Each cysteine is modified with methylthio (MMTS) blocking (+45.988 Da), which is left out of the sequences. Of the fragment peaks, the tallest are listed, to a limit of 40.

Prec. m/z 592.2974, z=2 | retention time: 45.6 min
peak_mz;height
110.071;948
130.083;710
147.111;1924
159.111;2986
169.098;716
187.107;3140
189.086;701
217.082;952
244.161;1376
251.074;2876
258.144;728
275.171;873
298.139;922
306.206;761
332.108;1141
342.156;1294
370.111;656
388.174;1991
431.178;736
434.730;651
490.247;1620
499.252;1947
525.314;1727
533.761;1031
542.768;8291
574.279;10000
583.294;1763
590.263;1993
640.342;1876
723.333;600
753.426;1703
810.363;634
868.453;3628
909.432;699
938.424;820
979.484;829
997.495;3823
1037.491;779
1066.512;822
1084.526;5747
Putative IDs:
#1 VSEDLDHLQK [highly likely]
Molecular formula: C50H82N14O19; Monoisotopic mass: 1182.5881 Da; Precursor error: -6.6 ppm; Matched intensity: 69%; Protein: 4-hydroxyphenylpyruvate dioxygenase (HPBE_LOCUS8849, A0A183FN18); Protein positions: 295-304; Protein's organism: Heligmosomoides polygyrus; Order taken from the database: H7-L8
Labelled peaks: 147.111 = y1+ | 275.171 = y2+ | 525.314 = y4+ | 640.342 = y5+ | 753.426 = y6+ | 868.453 = y7+ | 434.730 = y7++ | 997.495 = y8+ | 499.252 = y8++ | 1084.526 = y9+ | 542.768 = y9++ | 187.107 = b2+ | 431.178 = b4+ | 909.432 = b8+ | 1037.491 = b9+ | 258.144 = y2-NH3+ | 979.484 = y8-H2O+ | 490.247 = y8-H2O++ | 1066.512 = y9-H2O+ | 533.761 = y9-H2O++ | 169.098 = b2-H2O+ | 298.139 = b3-H2O+ | 159.111 = a2+ | 583.294 = precursor-H2O++ | 189.086 = internal SE-CO | 217.082 = internal SE | 332.108 = internal SED | 110.071 = imm. H

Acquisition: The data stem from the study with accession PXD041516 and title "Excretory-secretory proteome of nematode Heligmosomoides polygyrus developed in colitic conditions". The specimen is from Heligmosomoides polygyrus bakeri. Recorded for this sample: material: excretory-secretory products; time: L4 stage (6 days post infection). The digesting enzyme was trypsin. Measured on LTQ Orbitrap Elite.